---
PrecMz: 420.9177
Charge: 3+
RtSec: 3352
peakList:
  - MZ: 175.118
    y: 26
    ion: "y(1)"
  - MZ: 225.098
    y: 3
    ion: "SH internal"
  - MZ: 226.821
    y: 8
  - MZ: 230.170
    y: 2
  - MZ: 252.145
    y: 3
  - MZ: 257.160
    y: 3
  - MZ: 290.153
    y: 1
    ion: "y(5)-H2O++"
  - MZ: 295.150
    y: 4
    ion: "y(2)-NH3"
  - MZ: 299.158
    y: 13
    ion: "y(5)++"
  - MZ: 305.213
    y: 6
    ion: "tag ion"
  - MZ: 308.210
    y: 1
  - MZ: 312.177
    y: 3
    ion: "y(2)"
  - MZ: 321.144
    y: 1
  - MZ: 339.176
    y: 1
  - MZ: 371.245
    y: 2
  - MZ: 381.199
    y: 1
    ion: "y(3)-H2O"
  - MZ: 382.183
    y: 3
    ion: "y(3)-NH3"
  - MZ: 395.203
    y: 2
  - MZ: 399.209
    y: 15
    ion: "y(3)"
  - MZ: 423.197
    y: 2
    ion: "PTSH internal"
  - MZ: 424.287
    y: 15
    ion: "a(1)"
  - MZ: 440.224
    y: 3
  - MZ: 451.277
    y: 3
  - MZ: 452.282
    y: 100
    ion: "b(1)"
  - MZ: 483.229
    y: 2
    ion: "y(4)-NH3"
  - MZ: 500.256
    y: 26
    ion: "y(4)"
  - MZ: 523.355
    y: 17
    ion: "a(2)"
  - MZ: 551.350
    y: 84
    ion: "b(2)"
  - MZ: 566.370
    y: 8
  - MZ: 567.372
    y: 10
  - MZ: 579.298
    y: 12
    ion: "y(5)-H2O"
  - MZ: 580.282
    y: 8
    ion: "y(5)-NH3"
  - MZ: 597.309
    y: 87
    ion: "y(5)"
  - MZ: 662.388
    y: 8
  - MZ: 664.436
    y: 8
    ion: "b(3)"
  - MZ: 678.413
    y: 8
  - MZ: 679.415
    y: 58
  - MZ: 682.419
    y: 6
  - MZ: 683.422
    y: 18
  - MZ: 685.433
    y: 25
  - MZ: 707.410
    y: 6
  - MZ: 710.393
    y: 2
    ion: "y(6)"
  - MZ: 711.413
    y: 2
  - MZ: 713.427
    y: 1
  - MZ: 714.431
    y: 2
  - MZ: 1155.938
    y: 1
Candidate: (tmtpro)-FVIPTSHR
Assignment confidence: very high, 99%
PTMs: a TMTpro tag on the N-terminus
Intensity explained: 71%
Backbone bonds with an ion: 7 of 7
Measured neutral mass: 1259.731 Da
Stretches of unproven order: none

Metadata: The proteins had been digested by trypsin. MS used: Orbitrap Fusion Lumos.